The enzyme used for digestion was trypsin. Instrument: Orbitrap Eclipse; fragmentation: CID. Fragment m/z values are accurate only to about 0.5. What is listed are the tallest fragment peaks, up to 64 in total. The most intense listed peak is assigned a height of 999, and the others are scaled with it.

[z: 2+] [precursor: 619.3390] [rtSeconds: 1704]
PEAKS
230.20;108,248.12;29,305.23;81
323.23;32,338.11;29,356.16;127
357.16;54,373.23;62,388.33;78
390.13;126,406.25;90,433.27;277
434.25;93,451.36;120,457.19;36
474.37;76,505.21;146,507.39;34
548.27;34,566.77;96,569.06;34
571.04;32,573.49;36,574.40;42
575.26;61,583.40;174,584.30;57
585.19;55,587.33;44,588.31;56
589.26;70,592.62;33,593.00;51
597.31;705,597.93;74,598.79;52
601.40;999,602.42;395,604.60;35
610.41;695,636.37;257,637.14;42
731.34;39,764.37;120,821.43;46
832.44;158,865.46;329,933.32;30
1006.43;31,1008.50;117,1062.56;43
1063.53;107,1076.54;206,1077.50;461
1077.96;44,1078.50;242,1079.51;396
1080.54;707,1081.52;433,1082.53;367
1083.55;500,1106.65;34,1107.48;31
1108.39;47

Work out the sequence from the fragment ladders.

The uncharged mass of the precursor at m/z 619.3390 (2+) is 1236.663 Da.

y-ion ladder, read starting at the C-terminus, from H2O plus a proton (19.018):
y? 373.23: +354.21 = a gap (residues unknown)
y? 474.37: +101.14 = T
y? 731.34: +256.97 = a gap that could be A + W, or C(+57.02) + P, or E + Q, or R + T
y? 832.44: +101.10 = T
From the last y ion to the intact peptide (MH+): 405.23 = T with the terminal +304.21

The b-ion series, read from the N-terminus, with a start of 1.007 (one proton):
b1 406.25: +405.24 = T with the terminal +304.21
b2 507.39: +101.14 = T
b3 636.37: +128.98 = E
b4 764.37: +128.00 = Q
b5 865.46: +101.09 = T
b7 1063.53: +198.07 = a gap that could be P + T, or V + V
Step from the last b ion to MH+ less water: 156.13 = R

Reading, N- to C-terminus: (+304.21)-TTEQT[gap 198.07]R (unresolved stretches are given as masses).

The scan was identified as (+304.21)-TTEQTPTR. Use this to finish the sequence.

Gap 198.07 -> PT (198.100)
Peptide mass: 1236.663 Da (calculated).

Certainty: confident, 99%
Interpreted peaks:
373.23 y3
474.37 y4
731.34 y6
832.44 y7
406.25 b1
507.39 b2
636.37 b3
764.37 b4
865.46 b5
1063.53 b7
356.16 y3-NH3
457.19 y4-NH3
610.41 prec-H2O^2